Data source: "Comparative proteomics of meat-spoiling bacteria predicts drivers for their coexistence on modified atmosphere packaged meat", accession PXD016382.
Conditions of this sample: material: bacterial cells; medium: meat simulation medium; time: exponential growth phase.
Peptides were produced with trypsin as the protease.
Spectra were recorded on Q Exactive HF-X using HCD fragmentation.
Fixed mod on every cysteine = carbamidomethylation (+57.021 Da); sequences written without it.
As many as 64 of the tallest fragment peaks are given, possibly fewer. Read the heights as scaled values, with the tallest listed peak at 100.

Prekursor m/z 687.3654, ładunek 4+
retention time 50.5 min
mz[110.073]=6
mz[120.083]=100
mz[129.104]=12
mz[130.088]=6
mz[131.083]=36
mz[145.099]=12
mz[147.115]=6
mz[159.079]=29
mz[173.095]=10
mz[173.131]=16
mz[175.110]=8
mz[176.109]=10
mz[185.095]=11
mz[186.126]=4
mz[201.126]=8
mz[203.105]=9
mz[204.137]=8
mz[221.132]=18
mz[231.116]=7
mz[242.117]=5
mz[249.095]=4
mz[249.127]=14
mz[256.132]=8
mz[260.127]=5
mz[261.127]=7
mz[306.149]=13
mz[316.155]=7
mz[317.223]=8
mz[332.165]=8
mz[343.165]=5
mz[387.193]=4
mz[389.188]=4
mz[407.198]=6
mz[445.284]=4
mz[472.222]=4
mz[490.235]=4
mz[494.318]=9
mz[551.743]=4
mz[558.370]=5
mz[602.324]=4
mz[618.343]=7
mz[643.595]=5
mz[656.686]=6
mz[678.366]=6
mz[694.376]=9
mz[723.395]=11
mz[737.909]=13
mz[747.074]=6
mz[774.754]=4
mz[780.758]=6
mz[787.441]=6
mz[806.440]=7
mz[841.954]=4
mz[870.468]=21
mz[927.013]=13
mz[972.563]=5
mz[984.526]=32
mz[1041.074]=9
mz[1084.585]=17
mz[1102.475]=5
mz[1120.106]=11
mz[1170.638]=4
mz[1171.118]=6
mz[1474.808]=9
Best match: SAFTTASIDLGAHPEYLGKNDIQLGK
Chance of being right: 99%
Intensity explained: 87%
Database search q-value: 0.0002
Labelled peaks:
147.12  y1
204.14  y2
317.22  y3
445.28  y4
558.37  y5
787.44  y7
972.56  y9
1474.81  y13
737.91  y13++
806.44  y14++
841.95  y15++
870.47  y16++
927.01  y17++
618.34  y17+++
984.53  y18++
656.69  y18+++
1041.07  y19++
694.38  y19+++
1084.59  y20++
723.40  y20+++
1120.11  y21++
747.07  y21+++
1170.64  y22++
780.76  y22+++
159.08  b2
306.15  b3
407.20  b4
129.10  y1-H2O
130.09  y1-NH3
186.13  y2-H2O
389.19  b4-H2O
490.24  b5-H2O
131.08  a2
145.10  internal-TA-CO
173.10  internal-TA
173.13  internal-SI-CO
175.11  internal-TT-CO
185.10  internal-TT-H2O
201.13  internal-SI
203.11  internal-TT
221.13  internal-FT-CO
231.12  internal-FT-H2O
242.12  internal-TAS-H2O
249.13  internal-FT
260.13  internal-TAS
316.16  internal-SID
343.17  internal-NDI
387.19  internal-ASID
110.07  H immonium
120.08  F immonium